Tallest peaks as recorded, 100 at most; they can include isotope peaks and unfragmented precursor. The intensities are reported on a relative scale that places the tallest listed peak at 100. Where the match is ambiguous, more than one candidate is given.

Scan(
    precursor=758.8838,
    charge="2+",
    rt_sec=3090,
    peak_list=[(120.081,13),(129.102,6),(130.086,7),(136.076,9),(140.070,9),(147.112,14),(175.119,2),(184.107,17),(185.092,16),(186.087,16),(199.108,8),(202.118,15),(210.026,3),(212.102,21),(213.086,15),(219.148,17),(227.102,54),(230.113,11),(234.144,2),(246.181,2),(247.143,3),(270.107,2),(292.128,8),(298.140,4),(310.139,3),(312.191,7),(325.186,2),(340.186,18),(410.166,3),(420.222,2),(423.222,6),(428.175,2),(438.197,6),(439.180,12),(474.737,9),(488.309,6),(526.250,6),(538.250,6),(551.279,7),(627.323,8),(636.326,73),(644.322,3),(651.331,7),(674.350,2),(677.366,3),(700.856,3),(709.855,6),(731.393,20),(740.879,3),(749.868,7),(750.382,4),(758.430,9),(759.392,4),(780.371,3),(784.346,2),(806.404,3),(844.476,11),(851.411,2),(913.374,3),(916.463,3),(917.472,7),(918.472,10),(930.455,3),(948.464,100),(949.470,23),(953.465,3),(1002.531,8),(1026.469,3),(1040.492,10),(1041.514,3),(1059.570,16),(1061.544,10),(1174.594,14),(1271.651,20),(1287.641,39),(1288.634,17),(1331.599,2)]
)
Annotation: 147.112: y1, 423.222: y3, 538.250: y4, 651.331: y5, 780.371: y6, 851.411: y7, 948.464: y8, 474.737: y8^2, 1061.544: y9, 1287.641: y11, 644.322: y11^2, 230.113: b2, 129.102: y1-H2O, 130.086: y1-NH3, 930.455: y8-H2O, 212.102: b2-H2O, 213.086: b2-NH3, 310.139: b3-NH3, 438.197: b4-H2O, 439.180: b4-NH3, 551.279: b5-H2O, 202.118: a2, 749.868: precursor-H2O^2, 199.108: int TP, 227.102: int PE, 298.140: int PAE, 340.186: int PEI, 526.250: int PAEID, 120.081: imm(F), 949.470: y8 13C, 1288.634: y11 13C
Peptide call: QTPEIPAEIDFEK (prob. 99%)
Modifications: none | Molecular formula: C68H105N15O24 | Monoisotopic mass: 1515.7457 Da | Error: +4.8 ppm | Explained intensity: 54% | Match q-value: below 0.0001 | From protein: Patatin-like phospholipase (RAM_01250, A0A9R0U5P3) | Position in protein: 64-76 | Species: Amycolatopsis mediterranei | Observed mass: 1515.753 Da | Order not fixed by the main ion series: Q1-T2, P3-E4, F11-E12
Likely interfering peptide: VFPDGGTIGADELVK/2 at m/z 759.40, with 246.181: y2, 247.143: b2, 488.309: y4, 731.393: y7, 844.476: y8, 1059.570: y11, 1174.594: y12

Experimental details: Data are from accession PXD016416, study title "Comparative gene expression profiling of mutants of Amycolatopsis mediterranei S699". The material is from Amycolatopsis mediterranei S699. The sample: material: cells. Cleaved with trypsin. MS used: Q Exactive.